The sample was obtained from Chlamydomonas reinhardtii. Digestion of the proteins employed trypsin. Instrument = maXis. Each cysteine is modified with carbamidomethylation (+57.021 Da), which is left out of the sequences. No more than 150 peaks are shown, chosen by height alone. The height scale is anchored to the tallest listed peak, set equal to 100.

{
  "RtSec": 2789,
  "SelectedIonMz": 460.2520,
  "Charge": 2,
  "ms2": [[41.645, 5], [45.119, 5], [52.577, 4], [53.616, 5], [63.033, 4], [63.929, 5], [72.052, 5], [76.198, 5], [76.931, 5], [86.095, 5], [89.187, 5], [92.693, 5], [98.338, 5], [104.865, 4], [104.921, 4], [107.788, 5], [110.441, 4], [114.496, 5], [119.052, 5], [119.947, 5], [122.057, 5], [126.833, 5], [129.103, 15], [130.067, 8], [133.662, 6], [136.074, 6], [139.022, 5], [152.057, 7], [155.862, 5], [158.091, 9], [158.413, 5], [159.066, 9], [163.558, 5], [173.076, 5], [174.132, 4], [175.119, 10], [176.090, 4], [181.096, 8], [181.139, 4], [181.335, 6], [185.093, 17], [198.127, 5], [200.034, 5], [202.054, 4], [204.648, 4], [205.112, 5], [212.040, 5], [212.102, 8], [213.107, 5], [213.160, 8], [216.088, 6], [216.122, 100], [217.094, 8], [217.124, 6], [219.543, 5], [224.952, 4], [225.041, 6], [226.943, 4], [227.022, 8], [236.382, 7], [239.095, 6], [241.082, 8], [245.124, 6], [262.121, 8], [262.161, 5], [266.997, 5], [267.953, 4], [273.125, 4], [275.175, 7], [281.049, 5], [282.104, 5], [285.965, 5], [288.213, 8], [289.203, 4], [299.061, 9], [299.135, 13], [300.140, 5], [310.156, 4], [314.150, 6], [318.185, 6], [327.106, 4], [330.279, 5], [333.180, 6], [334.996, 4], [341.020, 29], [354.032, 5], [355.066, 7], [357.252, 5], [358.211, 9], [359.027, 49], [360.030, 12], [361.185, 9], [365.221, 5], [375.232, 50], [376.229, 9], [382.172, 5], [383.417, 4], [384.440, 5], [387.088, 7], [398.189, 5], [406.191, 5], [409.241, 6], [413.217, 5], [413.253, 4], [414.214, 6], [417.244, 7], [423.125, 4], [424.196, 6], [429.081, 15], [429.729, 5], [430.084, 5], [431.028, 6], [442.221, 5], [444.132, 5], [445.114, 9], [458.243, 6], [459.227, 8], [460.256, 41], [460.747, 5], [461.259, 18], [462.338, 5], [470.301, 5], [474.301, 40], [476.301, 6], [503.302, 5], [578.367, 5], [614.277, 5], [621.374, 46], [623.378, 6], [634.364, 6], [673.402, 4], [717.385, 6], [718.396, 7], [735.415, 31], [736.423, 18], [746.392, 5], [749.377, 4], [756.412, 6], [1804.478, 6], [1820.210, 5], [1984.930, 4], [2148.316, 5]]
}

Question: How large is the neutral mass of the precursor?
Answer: Subtract 1.00728 from the m/z and multiply the result by 2: 918.489 Da.

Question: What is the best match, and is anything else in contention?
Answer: SPNFVISR, secure, 99%

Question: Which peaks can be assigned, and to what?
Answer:
y1: 175.119
y3: 375.232
y4: 474.301
y5: 621.374
y6: 735.415
b2: 185.093
b3: 299.135
y1-NH3: 158.091
y2-NH3: 245.124
y3-NH3: 358.211
y6-NH3: 718.396
b3-NH3: 282.104
p^2: 460.256
int(NFV): 361.185
int(PNFV): 458.243
L/I immonium: 86.095
b3 iso1: 300.140
y6 iso1: 736.423